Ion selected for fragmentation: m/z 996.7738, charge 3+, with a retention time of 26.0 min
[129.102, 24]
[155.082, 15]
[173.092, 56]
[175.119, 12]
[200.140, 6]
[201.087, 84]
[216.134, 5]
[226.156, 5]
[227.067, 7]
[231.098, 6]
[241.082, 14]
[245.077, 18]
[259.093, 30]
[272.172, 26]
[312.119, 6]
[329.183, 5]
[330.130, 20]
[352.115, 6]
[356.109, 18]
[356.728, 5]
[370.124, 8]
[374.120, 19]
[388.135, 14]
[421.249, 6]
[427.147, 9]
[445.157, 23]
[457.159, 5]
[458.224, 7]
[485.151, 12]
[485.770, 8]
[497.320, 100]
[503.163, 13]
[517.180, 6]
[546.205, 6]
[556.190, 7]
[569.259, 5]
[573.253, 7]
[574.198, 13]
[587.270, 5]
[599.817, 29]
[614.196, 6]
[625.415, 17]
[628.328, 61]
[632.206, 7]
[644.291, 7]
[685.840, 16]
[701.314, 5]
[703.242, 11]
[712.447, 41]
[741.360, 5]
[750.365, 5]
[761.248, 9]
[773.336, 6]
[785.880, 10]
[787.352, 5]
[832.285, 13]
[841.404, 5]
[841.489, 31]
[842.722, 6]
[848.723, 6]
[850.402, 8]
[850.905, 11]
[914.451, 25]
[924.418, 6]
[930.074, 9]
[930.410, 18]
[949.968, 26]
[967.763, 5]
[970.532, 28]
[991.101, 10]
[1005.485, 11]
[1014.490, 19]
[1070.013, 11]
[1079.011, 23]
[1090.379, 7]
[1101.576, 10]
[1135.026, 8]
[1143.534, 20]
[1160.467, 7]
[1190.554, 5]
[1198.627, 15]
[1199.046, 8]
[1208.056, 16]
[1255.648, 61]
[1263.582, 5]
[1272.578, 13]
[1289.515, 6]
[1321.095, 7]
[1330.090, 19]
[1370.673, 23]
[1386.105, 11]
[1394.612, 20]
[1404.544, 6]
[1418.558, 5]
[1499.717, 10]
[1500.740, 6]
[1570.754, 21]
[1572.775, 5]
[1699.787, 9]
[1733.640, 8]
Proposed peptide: AEEDEEEEEAKEAEDGPMEESKPKPR
Confidence: secure, 99%
Competing matches: -
Precursor mass error: +5.7 ppm; Explained intensity: 88%; Cleavages seen: 23 of 25; Protein: Troponin T, cardiac muscle (TNNT2, P45379)
Marked peaks: 155.082 -> int GP | 173.092 -> a2 | 175.119 -> y1 | 200.140 -> int AK | 201.087 -> b2 | 216.134 -> int SK | 226.156 -> int KP | 227.067 -> int ED-H2O | 231.098 -> int EE-CO | 241.082 -> int EE-H2O | 245.077 -> int ED | 259.093 -> int EE | 272.172 -> y2 | 312.119 -> b3-H2O | 329.183 -> int EAK | 330.130 -> b3 | 356.109 -> int EED-H2O | 356.728 -> y6++ | 370.124 -> int EEE-H2O | 374.120 -> int EED | 388.135 -> int EEE | 421.249 -> y7++ | 427.147 -> b4-H2O | 445.157 -> b4 | 458.224 -> int EEAK | 485.770 -> y8++ | 497.320 -> y4 | 503.163 -> int EEDE | 517.180 -> int EEEE | 546.205 -> a5 | 556.190 -> b5-H2O | 574.198 -> b5 | 599.817 -> y10++ | 625.415 -> y5 | 628.328 -> y11++ | 685.840 -> y12++ | 703.242 -> b6 | 712.447 -> y6 | 741.360 -> y13-H2O++ | 750.365 -> y13++ | 785.880 -> y14++ | 832.285 -> b7 | 841.404 -> y15-H2O++ | 841.489 -> y7 | 850.402 -> y15++ | 850.905 -> y15++ isotope | 914.451 -> y16++ | 930.074 -> y24+++ | 930.410 -> y24+++ isotope | 949.968 -> y17++ | 970.532 -> y8 | 991.101 -> parent-NH3+++ | 1005.485 -> y18-H2O++ | 1014.490 -> y18++ | 1070.013 -> y19-H2O++ | 1079.011 -> y19++ | 1090.379 -> b9 | 1101.576 -> y9 | 1135.026 -> y20-NH3++ | 1143.534 -> y20++ | 1198.627 -> y10 | 1199.046 -> y21-H2O++ | 1208.056 -> y21++ | 1255.648 -> y11 | 1272.578 -> y22++ | 1321.095 -> y23-H2O++ | 1330.090 -> y23++ | 1370.673 -> y12 | 1386.105 -> y24-NH3++ | 1394.612 -> y24++ | 1418.558 -> b12 | 1499.717 -> y13 | 1570.754 -> y14 | 1699.787 -> y15 | 1733.640 -> b15

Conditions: Sample origin: Homo sapiens. The sample: clinical group: histologically normal; time: fetal; material: heart; extract: basic reversed-phase peptide fractionation; method: basic reversed-phase fractionation, LTQ Orbitrap Elite; fraction: 20. The digesting enzyme was trypsin. Precursor fragmentation: HCD.